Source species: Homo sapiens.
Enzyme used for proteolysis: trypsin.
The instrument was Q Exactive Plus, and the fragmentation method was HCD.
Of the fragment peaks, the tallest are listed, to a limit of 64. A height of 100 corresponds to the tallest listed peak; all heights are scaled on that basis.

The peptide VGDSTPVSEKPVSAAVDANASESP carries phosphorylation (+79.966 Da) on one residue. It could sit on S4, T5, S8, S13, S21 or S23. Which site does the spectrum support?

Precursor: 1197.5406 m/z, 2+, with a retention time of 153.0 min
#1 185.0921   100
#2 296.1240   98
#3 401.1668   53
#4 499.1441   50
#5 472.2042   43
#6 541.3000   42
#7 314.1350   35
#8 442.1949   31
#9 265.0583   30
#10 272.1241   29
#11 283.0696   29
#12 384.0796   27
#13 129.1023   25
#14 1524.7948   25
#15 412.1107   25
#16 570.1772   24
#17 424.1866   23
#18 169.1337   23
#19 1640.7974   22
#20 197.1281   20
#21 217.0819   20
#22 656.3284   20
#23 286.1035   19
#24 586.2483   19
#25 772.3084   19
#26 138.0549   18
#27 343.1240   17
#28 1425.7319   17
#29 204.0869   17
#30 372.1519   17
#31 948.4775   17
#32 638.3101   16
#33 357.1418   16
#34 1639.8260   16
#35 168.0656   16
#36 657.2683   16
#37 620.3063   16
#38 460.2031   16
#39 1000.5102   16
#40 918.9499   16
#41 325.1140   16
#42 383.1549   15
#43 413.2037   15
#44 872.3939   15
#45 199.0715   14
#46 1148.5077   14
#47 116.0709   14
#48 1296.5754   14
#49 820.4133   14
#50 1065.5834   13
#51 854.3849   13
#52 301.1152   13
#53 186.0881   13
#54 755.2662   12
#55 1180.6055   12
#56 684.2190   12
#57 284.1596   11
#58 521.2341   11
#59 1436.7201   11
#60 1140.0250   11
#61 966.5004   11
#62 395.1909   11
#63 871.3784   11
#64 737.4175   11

The site is S23, and the peptide is written VGDSTPVSEKPVSAAVDANASES[+79.9663]P. Evidence: y2 at 283.0696 and y3 at 412.1107. Fits S23. Does not fit S21. Modification at S23 explains y2 at 283.0696, y4 at 499.1441 and b16 at 1524.7948; modification at S13 does not. Checked against y2 at 283.0696, y4 at 499.1441 and b16 at 1524.7948: S23 fits, no fit for S8.

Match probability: 99%
Annotated peaks: 116.0709 is y1 | 129.1023 is a2 | 169.1337 is internal-PV-CO | 185.0921 is y2-H3PO4 | 186.0881 is internal-AN | 197.1281 is internal-PV | 199.0715 is internal-SE-H2O | 217.0819 is internal-SE | 265.0583 is y2-H2O | 272.1241 is b3 | 283.0696 is y2 | 284.1596 is internal-PVS | 301.1152 is internal-DAN | 314.1350 is y3-H3PO4 | 372.1519 is internal-DANA | 384.0796 is internal-SES[+79.9663] | 401.1668 is y4-H3PO4 | 412.1107 is y3 | 413.2037 is internal-PVSE | 442.1949 is b5-H2O | 460.2031 is b5 | 472.2042 is y5-H3PO4 | 499.1441 is y4 | 541.3000 is internal-PVSEK | 570.1772 is y5 | 586.2483 is y6-H3PO4 | 638.3101 is b7-H2O | 656.3284 is b7 | 684.2190 is y6 | 755.2662 is y7 | 772.3084 is y8-H3PO4 | 820.4133 is b17^2 | 854.3849 is b9-H2O | 871.3784 is y9-H3PO4 | 872.3939 is b9 | 918.9499 is y19-H3PO4^2 | 948.4775 is b20^2 | 1000.5102 is b10 | 1140.0250 is b23^2 | 1425.7319 is b15 | 1524.7948 is b16 | 1639.8260 is b17 | 1640.7974 is y17-H3PO4